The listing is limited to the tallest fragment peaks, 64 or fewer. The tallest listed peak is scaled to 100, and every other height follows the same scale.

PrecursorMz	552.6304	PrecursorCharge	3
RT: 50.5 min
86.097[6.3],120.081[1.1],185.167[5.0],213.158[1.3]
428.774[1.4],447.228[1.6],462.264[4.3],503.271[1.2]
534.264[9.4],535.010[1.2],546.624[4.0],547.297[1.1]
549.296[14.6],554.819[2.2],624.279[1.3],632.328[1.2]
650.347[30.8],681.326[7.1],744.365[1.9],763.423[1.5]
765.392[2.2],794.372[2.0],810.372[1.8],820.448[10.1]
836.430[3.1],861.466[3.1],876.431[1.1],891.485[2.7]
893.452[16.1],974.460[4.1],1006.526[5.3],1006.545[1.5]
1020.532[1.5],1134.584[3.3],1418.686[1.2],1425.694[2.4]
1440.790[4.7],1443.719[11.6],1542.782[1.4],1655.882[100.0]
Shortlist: {"LVATHNEAGLTSSLSR": "99%"}
Modifications: none | Precursor mass error: +3.3 ppm | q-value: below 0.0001 | Order not shown by the fragments: A3-H5, S13-R16
Peak assignments: 86.10 [imm(L/I)] | 185.17 [a2] | 213.16 [b2] | 447.23 [b9^2+] | 462.26 [y4] | 546.62 [p-H2O^3+] | 549.30 [y5] | 632.33 [y6-H2O] | 650.35 [y6] | 763.42 [y7] | 765.39 [b7] | 820.45 [y8] | 836.43 [b8] | 876.43 [b9-NH3] | 891.49 [y9] | 893.45 [b9] | 1006.53 [b10] | 1020.53 [y10] | 1134.58 [y11] | 1425.69 [y14-H2O] | 1443.72 [y14] | 1542.78 [y15]

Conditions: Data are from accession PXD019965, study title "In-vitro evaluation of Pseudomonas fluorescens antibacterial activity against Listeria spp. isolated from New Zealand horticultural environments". The sample derives from Pseudomonas fluorescens. Cultures grown 24 h in BHI broth, pelleted; whole-cell lysates urea-denatured, cysteines alkylated with iodoacetamide, trypsin digested; nanoLC-MS/MS on TripleTOF 6600 with information-dependent acquisition, ProteinPilot search against UniProt P. fluorescens. Conditions of this sample: material: cells; medium: BHI broth; time: 24 h growth; extract: whole-cell lysate, tryptic digest. The peptides come from proteins digested with trypsin. The spectra were recorded on TripleTOF 6600.